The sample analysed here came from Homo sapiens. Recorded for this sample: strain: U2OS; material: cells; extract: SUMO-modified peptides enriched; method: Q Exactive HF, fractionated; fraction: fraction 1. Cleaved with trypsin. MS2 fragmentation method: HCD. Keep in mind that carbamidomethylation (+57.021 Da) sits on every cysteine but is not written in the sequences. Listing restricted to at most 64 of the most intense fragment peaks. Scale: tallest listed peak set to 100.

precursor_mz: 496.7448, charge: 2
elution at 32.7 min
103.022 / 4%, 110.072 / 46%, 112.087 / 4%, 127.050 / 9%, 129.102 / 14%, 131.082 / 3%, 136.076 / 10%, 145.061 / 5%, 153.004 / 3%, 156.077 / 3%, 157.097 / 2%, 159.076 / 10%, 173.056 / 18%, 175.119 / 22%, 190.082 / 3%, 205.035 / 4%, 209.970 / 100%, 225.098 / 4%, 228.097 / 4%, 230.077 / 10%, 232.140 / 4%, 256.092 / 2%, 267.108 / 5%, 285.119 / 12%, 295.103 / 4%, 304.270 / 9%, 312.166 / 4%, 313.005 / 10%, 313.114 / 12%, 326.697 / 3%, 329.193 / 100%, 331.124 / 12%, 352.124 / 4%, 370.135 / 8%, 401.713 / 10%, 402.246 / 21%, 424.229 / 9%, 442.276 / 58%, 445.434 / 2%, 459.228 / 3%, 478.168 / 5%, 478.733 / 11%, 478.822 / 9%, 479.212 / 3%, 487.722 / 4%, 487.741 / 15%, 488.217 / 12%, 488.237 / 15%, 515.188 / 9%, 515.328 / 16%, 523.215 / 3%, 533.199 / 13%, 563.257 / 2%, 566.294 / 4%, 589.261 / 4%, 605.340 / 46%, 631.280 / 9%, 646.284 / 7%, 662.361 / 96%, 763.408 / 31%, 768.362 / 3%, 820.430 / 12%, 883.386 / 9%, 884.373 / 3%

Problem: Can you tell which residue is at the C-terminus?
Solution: Arginine (R)

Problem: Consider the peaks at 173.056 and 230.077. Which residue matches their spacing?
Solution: The step is 57.021; glycine (G) has residue mass 57.021 and matches it.

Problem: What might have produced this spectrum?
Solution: GN[+0.9840]GTGYLPGR (99%)

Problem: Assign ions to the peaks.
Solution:
* 112.087 = immonium R-NH3
* 131.082 = GT-CO internal
* 136.076 = immonium Y
* 145.061 = a2
* 159.076 = GT internal
* 173.056 = b2
* 175.119 = y1
* 230.077 = b3
* 232.140 = y2
* 312.166 = y3-NH3
* 313.114 = b4-H2O
* 329.193 = y3
* 331.124 = b4
* 370.135 = b5-H2O
* 401.713 = y8-H2O++
* 442.276 = y4
* 459.228 = y9-H2O++
* 487.741 = p-H2O++
* 533.199 = b6-H2O
* 605.340 = y5
* 646.284 = b7-H2O
* 662.361 = y6
* 763.408 = y7
* 820.430 = y8